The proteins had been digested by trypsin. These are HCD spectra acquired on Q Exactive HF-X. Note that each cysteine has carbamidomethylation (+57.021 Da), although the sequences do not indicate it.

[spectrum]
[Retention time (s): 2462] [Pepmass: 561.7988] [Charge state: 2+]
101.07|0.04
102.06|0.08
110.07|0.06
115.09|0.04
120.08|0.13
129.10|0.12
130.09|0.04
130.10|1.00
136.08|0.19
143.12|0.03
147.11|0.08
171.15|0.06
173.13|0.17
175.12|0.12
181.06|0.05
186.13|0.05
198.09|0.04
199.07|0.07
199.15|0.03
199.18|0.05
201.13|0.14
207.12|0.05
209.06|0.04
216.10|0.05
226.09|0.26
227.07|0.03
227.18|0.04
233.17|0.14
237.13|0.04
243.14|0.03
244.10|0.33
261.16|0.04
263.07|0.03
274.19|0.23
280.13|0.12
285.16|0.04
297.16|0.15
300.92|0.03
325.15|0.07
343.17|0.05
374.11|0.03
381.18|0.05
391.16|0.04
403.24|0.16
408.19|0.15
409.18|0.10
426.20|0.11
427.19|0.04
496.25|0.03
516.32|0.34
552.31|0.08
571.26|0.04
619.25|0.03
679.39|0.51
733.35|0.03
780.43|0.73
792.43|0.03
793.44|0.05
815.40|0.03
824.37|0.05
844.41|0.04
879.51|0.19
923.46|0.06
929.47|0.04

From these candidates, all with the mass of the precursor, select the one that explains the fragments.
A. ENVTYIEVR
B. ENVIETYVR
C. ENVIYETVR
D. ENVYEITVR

A: ENVTYIEVR.

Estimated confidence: confident, 99%
Peak assignments:
* 102.06 = a1
* 136.08 = immonium Y
* 173.13 = VT-CO internal
* 175.12 = y1
* 201.13 = VT internal
* 216.10 = a2
* 226.09 = b2-H2O
* 227.07 = b2-NH3
* 243.14 = IE internal
* 244.10 = b2
* 274.19 = y2
* 325.15 = b3-H2O
* 343.17 = b3
* 403.24 = y3
* 426.20 = b4-H2O
* 516.32 = y4
* 679.39 = y5
* 780.43 = y6
* 879.51 = y7